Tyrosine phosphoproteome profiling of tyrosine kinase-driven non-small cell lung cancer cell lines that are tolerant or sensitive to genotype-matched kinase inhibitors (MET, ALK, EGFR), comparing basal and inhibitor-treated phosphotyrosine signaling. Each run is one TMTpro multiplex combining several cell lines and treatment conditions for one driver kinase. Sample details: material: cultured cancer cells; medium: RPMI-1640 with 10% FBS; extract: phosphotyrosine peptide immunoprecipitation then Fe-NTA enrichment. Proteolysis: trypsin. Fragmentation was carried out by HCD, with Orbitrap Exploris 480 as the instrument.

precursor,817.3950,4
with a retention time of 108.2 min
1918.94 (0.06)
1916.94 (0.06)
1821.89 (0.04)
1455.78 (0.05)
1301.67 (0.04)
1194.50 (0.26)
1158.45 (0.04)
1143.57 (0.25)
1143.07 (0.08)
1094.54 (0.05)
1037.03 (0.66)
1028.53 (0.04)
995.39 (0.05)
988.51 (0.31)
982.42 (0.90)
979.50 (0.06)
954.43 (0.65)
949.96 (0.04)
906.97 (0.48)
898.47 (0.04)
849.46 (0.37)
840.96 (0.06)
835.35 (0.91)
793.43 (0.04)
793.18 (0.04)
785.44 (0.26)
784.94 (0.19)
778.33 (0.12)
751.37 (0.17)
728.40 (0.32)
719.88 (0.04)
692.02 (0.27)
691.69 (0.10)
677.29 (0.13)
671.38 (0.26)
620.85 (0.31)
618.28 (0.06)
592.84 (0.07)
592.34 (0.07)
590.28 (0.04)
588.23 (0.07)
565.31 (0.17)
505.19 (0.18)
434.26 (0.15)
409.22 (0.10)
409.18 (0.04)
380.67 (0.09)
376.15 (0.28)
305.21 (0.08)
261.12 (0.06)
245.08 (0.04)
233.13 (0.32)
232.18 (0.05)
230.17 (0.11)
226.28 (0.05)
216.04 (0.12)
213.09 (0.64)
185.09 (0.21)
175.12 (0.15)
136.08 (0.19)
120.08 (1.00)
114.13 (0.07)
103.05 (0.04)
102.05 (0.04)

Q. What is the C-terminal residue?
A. Arginine, written R.

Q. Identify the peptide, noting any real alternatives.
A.
1. (tmtpro)-EY(ph)TGFPDPYDELNTGK(tmtpro)GEGVAYR 99%

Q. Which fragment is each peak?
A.
102.05 → Imm-E
120.08 → Imm-F
136.08 → Imm-Y
175.12 → y1
185.09 → PD-CO internal
213.09 → PD internal
216.04 → Imm-Y(ph)
233.13 → PY-CO internal
245.08 → DE internal
261.12 → PY internal
305.21 → tag ion
376.15 → DPY internal
409.22 → y3
434.26 → b1
505.19 → PYDE internal
565.31 → y5
588.23 → PDPYD internal
592.34 → y8^2
592.84 → y8^2 iso1
618.28 → PYDEL internal
620.85 → y9^2
671.38 → y10^2
677.29 → b2
691.69 → y16^3
719.88 → y11-NH3^2
728.40 → y11^2
751.37 → y7
778.33 → b3
784.94 → y12^2
785.44 → y12^2 iso1
835.35 → b4
849.46 → y13^2
898.47 → y14-NH3^2
906.97 → y14^2
954.43 → a5
979.50 → y15-H2O^2
982.42 → b5
988.51 → y15^2
1028.53 → y16-NH3^2
1037.03 → y16^2
1094.54 → y17^2
1143.07 → y18^2
1194.50 → b7
1455.78 → y11

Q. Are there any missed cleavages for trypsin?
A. 1; cleavage was missed after K16.

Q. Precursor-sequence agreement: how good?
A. The calculated value is m/z 817.3939, and the resulting error is +1.3 ppm.

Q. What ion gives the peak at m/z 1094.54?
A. The peak at m/z 1094.54 is the ion y17^2, which here means the last 17 residues (DPYDELNTGKGEGVAYR), charge 2+.

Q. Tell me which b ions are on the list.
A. b1, b2, b3, b4, b5 and b7.